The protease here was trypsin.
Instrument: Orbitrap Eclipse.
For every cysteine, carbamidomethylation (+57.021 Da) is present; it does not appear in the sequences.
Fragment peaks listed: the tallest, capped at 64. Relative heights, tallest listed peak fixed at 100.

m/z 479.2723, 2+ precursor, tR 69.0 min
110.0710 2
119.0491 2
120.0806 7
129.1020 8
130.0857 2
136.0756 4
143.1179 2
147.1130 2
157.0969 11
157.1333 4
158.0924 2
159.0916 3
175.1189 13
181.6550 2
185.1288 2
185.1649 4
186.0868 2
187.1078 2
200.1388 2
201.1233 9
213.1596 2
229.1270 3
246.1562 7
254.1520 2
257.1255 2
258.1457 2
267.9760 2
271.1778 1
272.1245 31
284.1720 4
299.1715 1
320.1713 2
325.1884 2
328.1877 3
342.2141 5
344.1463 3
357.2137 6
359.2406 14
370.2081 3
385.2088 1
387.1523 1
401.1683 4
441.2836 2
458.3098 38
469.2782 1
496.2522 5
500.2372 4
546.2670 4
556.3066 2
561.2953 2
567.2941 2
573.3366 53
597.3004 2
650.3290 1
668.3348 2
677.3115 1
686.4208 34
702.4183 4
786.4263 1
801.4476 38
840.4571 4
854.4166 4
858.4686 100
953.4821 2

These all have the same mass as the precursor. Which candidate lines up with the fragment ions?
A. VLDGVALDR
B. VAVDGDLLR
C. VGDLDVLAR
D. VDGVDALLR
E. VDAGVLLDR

Option C. Matched fragment ions of the b and y series: 6 for A, 4 for B, 12 for C, 4 for D and 2 for E.

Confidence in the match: 99%
Peak labels: 858.4686 [y8], 573.3366 [y5], 458.3098 [y4], 801.4476 [y7], 686.4208 [y6], 272.1245 [b3], 359.2406 [y3], 175.1189 [y1], 157.0969 [b2], 129.1020 [a2], 246.1562 [y2], 357.2137 [a4], 342.2141 [y3-NH3], 840.4571 [y8-H2O], 500.2372 [b5], 185.1649 [int. VL-CO], 401.1683 [int. GDLD], 328.1877 [int. LDV], 344.1463 [int. DLD], 229.1270 [y2-NH3], 556.3066 [y5-NH3], 158.0924 [y1-NH3], 441.2836 [y4-NH3], 213.1596 [int. VL], 385.2088 [b4]
Looks chimeric with: IAGGAIVWATPDHK (3+, m/z 479.26): 147.1130 [y1], 185.1288 [b2], 284.1720 [y2], 299.1715 [b4], 370.2081 [b5], 496.2522 [y4], 597.3004 [y5], 668.3348 [y6], 854.4166 [y7], 953.4821 [y8]